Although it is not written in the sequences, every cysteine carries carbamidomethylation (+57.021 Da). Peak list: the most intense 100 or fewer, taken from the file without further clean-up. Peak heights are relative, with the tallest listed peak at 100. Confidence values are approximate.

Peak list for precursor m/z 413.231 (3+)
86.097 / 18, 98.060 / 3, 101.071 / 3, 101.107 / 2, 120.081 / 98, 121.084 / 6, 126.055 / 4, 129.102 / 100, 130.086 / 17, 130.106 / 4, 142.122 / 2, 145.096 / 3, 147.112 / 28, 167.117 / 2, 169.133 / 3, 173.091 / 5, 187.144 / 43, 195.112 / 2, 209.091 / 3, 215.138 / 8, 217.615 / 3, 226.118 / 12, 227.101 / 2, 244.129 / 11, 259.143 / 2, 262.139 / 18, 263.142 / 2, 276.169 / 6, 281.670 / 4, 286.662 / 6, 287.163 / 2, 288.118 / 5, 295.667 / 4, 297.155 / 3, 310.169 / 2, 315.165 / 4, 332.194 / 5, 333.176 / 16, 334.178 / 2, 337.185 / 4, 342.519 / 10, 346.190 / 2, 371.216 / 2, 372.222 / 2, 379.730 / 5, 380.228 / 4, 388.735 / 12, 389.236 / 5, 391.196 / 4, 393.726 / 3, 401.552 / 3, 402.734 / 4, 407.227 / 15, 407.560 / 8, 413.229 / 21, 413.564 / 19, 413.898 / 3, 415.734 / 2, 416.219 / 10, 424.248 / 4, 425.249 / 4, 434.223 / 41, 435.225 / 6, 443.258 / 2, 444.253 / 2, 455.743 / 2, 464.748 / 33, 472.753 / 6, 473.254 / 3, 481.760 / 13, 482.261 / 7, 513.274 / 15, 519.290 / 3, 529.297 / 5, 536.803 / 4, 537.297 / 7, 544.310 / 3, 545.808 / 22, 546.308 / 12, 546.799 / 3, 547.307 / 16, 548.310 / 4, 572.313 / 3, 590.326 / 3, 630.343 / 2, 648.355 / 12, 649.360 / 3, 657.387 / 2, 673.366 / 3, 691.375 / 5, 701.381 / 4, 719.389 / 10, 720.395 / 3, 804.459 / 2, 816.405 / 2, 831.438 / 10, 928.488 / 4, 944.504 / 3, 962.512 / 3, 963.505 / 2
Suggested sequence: FKDKATLTADK 99%
Modifications: none
Chemical formula: C55H92N14O18
Bonds covered: 10 of 10
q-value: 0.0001
Neutral mass: 1236.671 Da
Ions assigned: imm L/I (86.097) | imm K (101.107) | imm F (120.081) | imm F isotope (121.084) | y1-H2O+ (129.102) | y1-NH3+ (130.086) | y1-H2O+ isotope (130.106) | int(AT-CO) (145.096) | y1+ (147.112) | int(AT) (173.091) | int(TL-CO) (187.144) | int(TL) (215.138) | y4++ (217.615) | y2-H2O+ (244.129) | b2-NH3+ (259.143) | y2+ (262.139) | y2+ isotope (263.142) | b2+ (276.169) | b5-H2O++ (286.662) | b5-H2O++ isotope (287.163) | int(TAD) (288.118) | b5++ (295.667) | y3-H2O+ (315.165) | y3+ (333.176) | y3+ isotope (334.178) | b6-H2O++ (337.185) | b6++ (346.190) | int(KDK) (372.222) | b3+ (391.196) | b7-H2O++ (393.726) | b7++ (402.734) | precursor-H2O+++ (407.227) | precursor-H2O+++ isotope (407.560) | precursor+++ (413.229) | precursor+++ isotope (413.564) | precursor+++ 2nd isotope (413.898) | y8-NH3++ (415.734) | y8++ (424.248) | y4+ (434.223) | y4+ isotope (435.225) | int(KDKA) (443.258) | b8-H2O++ (444.253) | y9-H2O++ (472.753) | y9-H2O++ isotope (473.254) | y9++ (481.760) | y9++ isotope (482.261) | b4+ (519.290) | y5-H2O+ (529.297) | y10-H2O++ (536.803) | y10-NH3++ (537.297) | y10++ (545.808) | y10++ isotope (546.308) | y5+ (547.307) | y5+ isotope (548.310) | b5-H2O+ (572.313) | b5+ (590.326) | y6-H2O+ (630.343) | y6+ (648.355) | y6+ isotope (649.360) | b6-H2O+ (673.366) | b6+ (691.375) | y7-H2O+ (701.381) | y7+ (719.389) | y7+ isotope (720.395) | b7+ (804.459) | y9-H2O+ (944.504) | y9+ (962.512)

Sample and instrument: The study's record names Homo sapiens and Mus musculus. The proteins had been digested by trypsin. Acquired on Q Exactive.